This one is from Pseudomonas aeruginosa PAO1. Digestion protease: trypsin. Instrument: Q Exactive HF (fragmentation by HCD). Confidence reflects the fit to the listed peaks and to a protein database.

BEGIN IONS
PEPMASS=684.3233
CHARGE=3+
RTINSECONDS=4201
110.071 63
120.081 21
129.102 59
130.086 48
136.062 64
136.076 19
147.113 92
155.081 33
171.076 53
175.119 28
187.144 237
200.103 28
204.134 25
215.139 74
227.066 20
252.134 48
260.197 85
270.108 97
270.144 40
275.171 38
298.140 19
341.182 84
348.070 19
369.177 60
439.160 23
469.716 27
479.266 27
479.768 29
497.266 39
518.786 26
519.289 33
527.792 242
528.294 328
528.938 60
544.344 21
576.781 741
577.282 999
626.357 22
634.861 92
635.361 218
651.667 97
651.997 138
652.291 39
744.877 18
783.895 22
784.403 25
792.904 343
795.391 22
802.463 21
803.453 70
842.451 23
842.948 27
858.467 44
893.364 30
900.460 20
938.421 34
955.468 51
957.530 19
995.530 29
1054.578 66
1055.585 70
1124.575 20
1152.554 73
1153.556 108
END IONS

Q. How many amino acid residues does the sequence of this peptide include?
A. 20 amino acid residues.

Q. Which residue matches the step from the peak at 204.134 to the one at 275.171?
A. The observed gap, 71.037, agrees with the residue mass of alanine (A), 71.037.

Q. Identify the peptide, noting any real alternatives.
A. AT(ph)DVPTYVEHGAADLGVAGK (prob. 98%)

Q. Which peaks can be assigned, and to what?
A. 147.11 (y1), 204.13 (y2), 275.17 (y3), 544.34 (y6), 858.47 (y10), 995.53 (y11), 1124.58 (y12), 792.90 (y16++), 129.10 (y1-H2O), 130.09 (y1-NH3), 783.90 (y16-H2O++), 155.08 (b2-H3PO4), 270.11 (b3-H3PO4), 369.18 (b4-H3PO4), 651.67 (prec-H3PO4+++), 200.10 (int GAA), 110.07 (H immonium), 136.08 (Y immonium), 652.00 (prec-H3PO4+++ isotope), 784.40 (y16-H2O++ isotope)

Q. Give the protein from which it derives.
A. ATP phosphoribosyltransferase (hisG, Q9HVW8), residues 52 to 71.

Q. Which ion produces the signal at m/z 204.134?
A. At m/z 204.134: y2, corresponding to the last 2 residues (GK), charge 1+.